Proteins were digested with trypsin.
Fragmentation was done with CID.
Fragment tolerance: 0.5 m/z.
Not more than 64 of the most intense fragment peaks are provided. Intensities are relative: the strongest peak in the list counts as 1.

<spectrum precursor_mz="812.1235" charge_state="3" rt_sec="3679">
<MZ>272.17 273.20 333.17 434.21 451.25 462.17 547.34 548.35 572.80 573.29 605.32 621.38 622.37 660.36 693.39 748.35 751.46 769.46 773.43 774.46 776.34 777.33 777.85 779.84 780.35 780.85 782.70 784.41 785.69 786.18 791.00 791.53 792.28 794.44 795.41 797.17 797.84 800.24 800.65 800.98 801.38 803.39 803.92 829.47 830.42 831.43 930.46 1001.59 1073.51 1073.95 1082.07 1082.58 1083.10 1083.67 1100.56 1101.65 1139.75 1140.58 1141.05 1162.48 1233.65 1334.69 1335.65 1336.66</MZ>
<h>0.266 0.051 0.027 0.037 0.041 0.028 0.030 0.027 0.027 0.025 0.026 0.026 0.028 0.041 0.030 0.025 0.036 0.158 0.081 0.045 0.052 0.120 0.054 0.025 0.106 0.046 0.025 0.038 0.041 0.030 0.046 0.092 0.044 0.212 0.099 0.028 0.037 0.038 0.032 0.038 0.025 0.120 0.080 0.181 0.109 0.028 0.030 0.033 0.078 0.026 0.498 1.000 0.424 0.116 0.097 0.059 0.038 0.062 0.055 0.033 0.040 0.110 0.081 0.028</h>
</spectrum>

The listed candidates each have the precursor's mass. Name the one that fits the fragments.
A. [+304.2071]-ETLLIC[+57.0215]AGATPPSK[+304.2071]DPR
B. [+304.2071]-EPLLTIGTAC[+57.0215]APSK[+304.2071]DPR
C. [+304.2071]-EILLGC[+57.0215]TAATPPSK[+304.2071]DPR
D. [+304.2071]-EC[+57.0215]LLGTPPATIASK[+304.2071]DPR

Candidate C. b and y ions with a match: 8 for A, 3 for B, 12 for C and 4 for D.

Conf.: 99%
Identified fragments:
m/z 272.17: y2
m/z 434.21: b1
m/z 547.34: b2
m/z 572.80: b8-H2O++
m/z 660.36: b3
m/z 773.43: b4
m/z 774.46: b4 13C
m/z 803.39: y12++
m/z 1082.07: b15++
m/z 1100.56: y7
m/z 1101.65: y7 13C
m/z 1162.48: b8
m/z 1233.65: b9
m/z 1334.69: b10
m/z 1335.65: b10 13C